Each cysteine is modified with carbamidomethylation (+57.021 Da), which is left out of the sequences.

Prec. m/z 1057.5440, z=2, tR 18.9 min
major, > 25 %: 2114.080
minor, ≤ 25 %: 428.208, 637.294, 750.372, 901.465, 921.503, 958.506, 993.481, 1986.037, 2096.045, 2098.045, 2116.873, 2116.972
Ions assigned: y8 921.503, b6 637.294, b7 +I 750.372, b10 +GDA 993.481, precursor 2114.080
Candidate sequences:
#1 EAIAN(+0.98)HIGDASIAVAQEYIK [55%]
#2 none of these [45%]
Measured neutral mass: 2113.073 Da

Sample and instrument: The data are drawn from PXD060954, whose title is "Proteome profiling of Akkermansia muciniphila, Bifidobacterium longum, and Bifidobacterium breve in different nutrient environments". The sample originates from Akkermansia muciniphila ATCC BAA-835. Digestion enzyme: trypsin. MS used: timsTOF Pro.